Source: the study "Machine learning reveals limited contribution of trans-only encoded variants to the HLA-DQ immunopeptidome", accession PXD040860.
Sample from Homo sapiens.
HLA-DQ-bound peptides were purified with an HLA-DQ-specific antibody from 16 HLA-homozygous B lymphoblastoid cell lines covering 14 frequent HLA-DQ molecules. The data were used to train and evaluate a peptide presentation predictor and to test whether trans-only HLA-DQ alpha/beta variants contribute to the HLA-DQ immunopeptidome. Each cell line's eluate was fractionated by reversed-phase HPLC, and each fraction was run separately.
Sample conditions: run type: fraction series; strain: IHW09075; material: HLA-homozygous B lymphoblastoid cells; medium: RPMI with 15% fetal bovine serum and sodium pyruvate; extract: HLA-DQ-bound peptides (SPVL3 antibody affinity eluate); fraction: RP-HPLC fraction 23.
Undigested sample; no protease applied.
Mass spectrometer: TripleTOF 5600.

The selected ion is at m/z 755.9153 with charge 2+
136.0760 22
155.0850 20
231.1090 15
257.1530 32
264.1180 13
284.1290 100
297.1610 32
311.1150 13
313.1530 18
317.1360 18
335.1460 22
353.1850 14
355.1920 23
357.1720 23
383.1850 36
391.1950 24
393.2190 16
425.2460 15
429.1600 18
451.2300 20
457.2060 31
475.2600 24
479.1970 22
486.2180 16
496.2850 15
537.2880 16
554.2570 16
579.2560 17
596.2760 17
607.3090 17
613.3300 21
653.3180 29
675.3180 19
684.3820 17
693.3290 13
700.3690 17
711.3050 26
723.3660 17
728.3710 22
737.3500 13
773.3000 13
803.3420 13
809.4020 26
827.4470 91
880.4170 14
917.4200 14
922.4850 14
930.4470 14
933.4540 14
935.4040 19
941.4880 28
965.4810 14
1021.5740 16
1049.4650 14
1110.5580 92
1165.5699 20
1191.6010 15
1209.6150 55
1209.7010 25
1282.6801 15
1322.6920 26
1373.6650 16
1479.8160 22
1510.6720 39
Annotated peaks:
  684.3820 y7
  357.1720 b4
  728.3710 b8
  827.4470 b9
  1110.5580 b12
  1209.6150 b13
  1322.6920 b14
  554.2570 b6-H2O
  711.3050 b8-NH3
  809.4020 b9-H2O
  1191.6010 b13-H2O
  700.3690 a8
  284.1290 int PAD
  496.2850 int PADVI
Proposed peptide: SPATTNGVVPADVILG [90%]
PTMs: none
Elemental formula: C66H111N17O23
Theoretical neutral mass: 1509.8039 Da
Error: +8.1 ppm
Intensity explained: 36%
Backbone bonds with an ion: 6 of 15
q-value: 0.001
Protein's organism: Homo sapiens
Residues the ladder does not order: S1-T4, T5-V8, P10-D12, L15-G16